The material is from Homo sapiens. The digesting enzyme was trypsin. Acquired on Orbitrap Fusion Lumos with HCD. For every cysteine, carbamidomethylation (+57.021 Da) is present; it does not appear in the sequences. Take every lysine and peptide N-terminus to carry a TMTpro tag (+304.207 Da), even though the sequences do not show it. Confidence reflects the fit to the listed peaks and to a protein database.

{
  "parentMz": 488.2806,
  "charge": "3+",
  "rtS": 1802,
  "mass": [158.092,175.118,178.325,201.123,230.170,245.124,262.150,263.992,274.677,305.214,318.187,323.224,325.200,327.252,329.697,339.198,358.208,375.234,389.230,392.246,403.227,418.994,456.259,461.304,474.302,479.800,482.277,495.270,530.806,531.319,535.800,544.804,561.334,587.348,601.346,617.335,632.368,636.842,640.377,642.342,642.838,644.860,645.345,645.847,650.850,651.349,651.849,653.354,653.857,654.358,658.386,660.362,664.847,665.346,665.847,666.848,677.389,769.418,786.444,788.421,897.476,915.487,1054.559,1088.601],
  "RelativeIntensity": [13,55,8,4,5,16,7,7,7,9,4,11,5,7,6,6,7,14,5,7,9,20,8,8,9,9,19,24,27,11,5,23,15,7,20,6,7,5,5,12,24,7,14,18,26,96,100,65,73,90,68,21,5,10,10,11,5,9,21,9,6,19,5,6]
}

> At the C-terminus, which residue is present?
Arginine, symbol R.

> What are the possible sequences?
SREQPSVLSR
Conf.: 99%

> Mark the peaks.
658.386 [y6]; 175.118 [y1]; 495.270 [b6²⁺]; 544.804 [b7²⁺]; 660.362 [b3-NH3]; 786.444 [y7]; 601.346 [b8²⁺]; 915.487 [y8]; 482.277 [precursor-H2O³⁺]; 245.124 [y2-NH3]; 561.334 [y5]; 375.234 [y3]; 158.092 [y1-NH3]; 531.319 [b2-NH3]; 788.421 [b4-NH3]; 305.214 [cleaved tag]; 769.418 [y7-NH3]; 474.302 [y4]; 403.227 [b4²⁺]; 392.246 [b1]; 358.208 [y3-NH3]; 262.150 [y2]; 644.860 [b9²⁺]; 274.677 [b2²⁺]; 329.697 [y6²⁺]; 897.476 [y8-H2O]; 339.198 [b3²⁺]; 1088.601 [b7]; 640.377 [y6-H2O]; 1054.559 [y9-NH3]; 677.389 [b3]; 535.800 [b7-H2O²⁺]

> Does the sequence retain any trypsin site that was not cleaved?
The chain stayed uncut after R2, which makes 1.

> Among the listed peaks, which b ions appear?
b1, b2, b3, b4, b6, b7, b8 and b9.